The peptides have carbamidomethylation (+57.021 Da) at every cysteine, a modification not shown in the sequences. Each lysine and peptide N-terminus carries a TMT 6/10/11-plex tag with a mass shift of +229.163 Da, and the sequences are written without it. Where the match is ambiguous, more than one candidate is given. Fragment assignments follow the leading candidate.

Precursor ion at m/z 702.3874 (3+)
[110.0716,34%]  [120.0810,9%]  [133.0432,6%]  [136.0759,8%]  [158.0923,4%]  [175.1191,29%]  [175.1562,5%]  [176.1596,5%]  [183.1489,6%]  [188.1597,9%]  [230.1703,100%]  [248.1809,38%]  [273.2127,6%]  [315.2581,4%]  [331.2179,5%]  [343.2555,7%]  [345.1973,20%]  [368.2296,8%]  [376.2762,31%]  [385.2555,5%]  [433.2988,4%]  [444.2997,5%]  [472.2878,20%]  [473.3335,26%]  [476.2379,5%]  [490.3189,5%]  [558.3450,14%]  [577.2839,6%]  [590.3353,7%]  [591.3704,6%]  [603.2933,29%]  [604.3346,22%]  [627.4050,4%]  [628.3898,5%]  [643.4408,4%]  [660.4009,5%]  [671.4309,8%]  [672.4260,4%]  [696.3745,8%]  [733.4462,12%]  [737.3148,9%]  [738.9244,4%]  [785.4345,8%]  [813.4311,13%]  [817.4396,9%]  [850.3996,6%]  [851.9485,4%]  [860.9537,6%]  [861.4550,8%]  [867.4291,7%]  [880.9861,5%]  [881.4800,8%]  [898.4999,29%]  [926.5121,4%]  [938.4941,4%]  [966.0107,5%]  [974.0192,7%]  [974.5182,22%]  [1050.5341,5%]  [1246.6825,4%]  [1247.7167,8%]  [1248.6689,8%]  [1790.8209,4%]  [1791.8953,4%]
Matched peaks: immonium C(cam) (133.0432), y1-NH3+ (158.0923), y1+ (175.1191), cleaved tag (230.1703), b1+ (345.1973), y3-NH3+ (368.2296), y3+ (385.2555), y4+ (472.2878), b2+ (476.2379), b3+ (577.2839), b6++ (604.3346), b8++ (696.3745), b4+ (737.3148), b10++ (817.4396), b5+ (850.3996), b11-H2O++ (851.9485), b11++ (860.9537), b11++ 13C (861.4550), y13++ (880.9861), y8-NH3+ (881.4800), y8+ (898.4999)
Proposed sequence: DMTCLKPSIESPLR
Confidence: 99%
Monoisotopic mass: 2104.1426 Da
Intensity explained: 44%
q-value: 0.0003
Protein: Matrix-remodeling-associated protein 5 (MXRA5, Q9NR99)
Residues: 272-285
Stretches of unproven order: P7-S8, I9-E10, P12-L13

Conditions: The material is from Homo sapiens. Sample conditions: run type: fraction series; material: synovial tissue; mixed groups: rheumatoid arthritis pools and osteoarthritis pools; extract: high pH reversed-phase peptide fraction. Enzyme: trypsin. Instrument: Q Exactive (fragmentation by HCD).